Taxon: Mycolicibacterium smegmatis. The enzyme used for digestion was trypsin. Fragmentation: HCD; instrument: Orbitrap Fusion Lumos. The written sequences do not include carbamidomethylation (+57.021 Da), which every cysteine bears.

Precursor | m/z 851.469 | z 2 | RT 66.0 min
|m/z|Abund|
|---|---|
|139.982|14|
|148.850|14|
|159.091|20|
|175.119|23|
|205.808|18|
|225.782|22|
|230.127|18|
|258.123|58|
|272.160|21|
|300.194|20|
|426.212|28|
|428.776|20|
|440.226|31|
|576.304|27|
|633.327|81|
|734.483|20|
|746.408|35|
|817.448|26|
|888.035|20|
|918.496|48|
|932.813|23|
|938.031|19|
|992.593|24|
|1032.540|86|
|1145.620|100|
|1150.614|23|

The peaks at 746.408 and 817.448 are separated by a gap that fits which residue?
The separation is 71.040, consistent with alanine (A) at residue mass 71.037.

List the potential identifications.
WALSVLNTALGGGLSSR
Certainty: 0.99

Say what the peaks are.
159.091 is imm. W; 175.119 is y1+; 230.127 is a2+; 258.123 is b2+; 272.160 is internal ALS; 440.226 is b4-H2O+; 576.304 is y6+; 633.327 is y7+; 746.408 is y8+; 817.448 is y9+; 918.496 is y10+; 1032.540 is y11+; 1145.620 is y12+

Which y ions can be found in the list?
y1, y6, y7, y8, y9, y10, y11 and y12.

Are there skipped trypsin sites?
No missed cleavages.